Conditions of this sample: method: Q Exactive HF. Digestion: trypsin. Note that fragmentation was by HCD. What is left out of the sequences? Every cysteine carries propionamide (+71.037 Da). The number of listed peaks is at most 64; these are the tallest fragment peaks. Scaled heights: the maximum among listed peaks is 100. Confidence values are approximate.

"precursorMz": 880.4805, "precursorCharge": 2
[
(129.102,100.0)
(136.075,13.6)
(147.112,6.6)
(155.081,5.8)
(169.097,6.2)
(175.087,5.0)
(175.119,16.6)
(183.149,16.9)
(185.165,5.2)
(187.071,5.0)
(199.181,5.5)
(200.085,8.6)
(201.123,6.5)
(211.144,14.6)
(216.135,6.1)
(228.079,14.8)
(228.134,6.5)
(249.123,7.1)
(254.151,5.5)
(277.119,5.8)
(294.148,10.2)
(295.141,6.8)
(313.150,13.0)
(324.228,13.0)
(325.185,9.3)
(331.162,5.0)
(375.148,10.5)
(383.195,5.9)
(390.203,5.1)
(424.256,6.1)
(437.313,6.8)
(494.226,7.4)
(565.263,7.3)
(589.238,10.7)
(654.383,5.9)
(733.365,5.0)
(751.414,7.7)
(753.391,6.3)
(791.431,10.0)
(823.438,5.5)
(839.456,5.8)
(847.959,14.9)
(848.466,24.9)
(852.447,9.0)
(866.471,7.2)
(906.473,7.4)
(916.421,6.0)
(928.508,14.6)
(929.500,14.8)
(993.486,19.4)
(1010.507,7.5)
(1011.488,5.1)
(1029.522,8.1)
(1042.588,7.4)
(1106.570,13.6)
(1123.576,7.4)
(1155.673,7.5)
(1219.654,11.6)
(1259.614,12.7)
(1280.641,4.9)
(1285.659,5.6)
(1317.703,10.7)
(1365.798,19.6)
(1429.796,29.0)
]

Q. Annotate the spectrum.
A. y1 +K (147.112), y2 +M[+15.9949] (294.148), y4 +AE (494.226), y5 +A (565.263), y7 +LL (791.431), y9 +SD (993.486), y10 +I (1106.570), y11 +L (1219.654), y13 +PI (1429.796), b3 +DSK (331.162), b6 +PIL (654.383), y1-H2O (129.102), y2-NH3 (277.119), y13-CH4SO (1365.798), b3-H2O (313.150), int(PIL) (324.228), int(PILI) (437.313)

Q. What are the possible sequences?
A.
#1 DSKPILISDLLAAEM[+15.9949]K [0.99]